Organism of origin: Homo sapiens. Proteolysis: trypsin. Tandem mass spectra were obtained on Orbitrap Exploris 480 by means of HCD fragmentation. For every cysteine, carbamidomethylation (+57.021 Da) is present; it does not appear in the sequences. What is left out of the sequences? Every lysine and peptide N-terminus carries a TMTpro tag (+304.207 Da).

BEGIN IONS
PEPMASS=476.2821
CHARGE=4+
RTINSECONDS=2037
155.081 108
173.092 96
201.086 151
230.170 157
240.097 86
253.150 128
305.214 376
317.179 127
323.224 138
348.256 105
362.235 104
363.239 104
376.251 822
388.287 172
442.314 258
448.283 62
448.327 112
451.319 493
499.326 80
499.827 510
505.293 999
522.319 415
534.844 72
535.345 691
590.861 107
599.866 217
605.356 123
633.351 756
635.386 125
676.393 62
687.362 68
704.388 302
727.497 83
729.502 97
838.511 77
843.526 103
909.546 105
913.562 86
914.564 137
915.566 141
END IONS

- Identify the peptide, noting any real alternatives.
  AEQAEADKK, probability 99%

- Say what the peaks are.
  173.09 -> internal AE-CO, 201.09 -> internal AE, 305.21 -> intact tag, 348.26 -> a1+, 376.25 -> b1+, 442.31 -> y2++, 451.32 -> y1+, 499.83 -> y3++, 505.29 -> b2+, 535.35 -> y4++, 590.86 -> y5-H2O++, 599.87 -> y5++, 605.36 -> a3+, 633.35 -> b3+, 635.39 -> y6++, 676.39 -> a4+, 687.36 -> b4-NH3+, 704.39 -> b4+

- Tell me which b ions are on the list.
  b1, b2, b3 and b4.

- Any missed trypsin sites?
  1; cleavage was missed after K8.